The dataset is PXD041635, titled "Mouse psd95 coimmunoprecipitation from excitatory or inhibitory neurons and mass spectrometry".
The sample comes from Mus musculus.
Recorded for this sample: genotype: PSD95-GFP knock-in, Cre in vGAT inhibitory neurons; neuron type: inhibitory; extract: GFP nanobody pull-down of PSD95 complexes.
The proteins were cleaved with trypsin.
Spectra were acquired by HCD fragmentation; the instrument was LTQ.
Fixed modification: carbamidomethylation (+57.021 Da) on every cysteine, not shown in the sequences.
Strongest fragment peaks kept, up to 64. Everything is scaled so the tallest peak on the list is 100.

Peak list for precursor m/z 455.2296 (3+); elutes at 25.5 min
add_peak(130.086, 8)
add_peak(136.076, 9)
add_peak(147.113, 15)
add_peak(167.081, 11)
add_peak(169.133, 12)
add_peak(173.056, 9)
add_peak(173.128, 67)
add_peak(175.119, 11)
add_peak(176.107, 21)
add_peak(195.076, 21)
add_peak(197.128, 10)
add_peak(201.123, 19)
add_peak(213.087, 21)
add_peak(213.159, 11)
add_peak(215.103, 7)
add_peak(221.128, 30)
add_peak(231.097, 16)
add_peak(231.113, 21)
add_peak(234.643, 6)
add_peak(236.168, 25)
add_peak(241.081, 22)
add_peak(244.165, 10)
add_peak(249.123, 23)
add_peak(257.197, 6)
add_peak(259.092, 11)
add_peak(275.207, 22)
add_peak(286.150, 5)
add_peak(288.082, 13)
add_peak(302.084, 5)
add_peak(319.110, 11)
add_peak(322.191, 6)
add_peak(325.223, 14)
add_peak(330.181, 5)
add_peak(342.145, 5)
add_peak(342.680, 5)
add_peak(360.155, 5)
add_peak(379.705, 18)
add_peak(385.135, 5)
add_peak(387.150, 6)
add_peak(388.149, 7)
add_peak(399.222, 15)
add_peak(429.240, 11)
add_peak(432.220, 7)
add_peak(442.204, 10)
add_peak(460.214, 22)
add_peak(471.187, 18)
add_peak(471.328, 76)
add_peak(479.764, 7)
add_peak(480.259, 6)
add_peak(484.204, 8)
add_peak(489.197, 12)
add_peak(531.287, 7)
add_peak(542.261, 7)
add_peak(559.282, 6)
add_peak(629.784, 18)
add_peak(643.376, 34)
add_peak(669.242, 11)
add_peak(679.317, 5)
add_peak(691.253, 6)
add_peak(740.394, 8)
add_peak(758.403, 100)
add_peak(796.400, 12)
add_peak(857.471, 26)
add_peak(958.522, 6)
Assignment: EEFTVN(deam)GDPVKK
Confidence in the match: 99%
Mods: deamidation on N6; Formula: C60H94N14O22; Precursor mass error: +0.2 ppm; Explained intensity: 70%; Taxon: Mus musculus; Measured neutral mass: 1362.667 Da; Residues the ladder does not order: G7-D8, P9-V10
Assignments: y1 at 147.113, y2 at 275.207, y4 at 471.328, y4++ at 236.168, y6 at 643.376, y6++ at 322.191, y7 at 758.403, y7++ at 379.705, y8 at 857.471, y8++ at 429.240, y9 at 958.522, y9++ at 479.764, b2 at 259.092, y1-NH3 at 130.086, y2-H2O at 257.197, y7-H2O at 740.394, b2-H2O at 241.081, b3-H2O at 388.149, b4-H2O at 489.197, a2 at 231.097, internal PV-CO at 169.133, internal N(deam)G at 173.056, internal TV-CO at 173.128, internal PV at 197.128, internal TV at 201.123, internal DP at 213.087, internal VN(deam) at 215.103, internal FT-CO at 221.128, internal FT-H2O at 231.113, internal FT at 249.123, internal N(deam)GD at 288.082, internal PVK at 325.223, internal N(deam)GDP at 385.135, internal VN(deam)GD at 387.150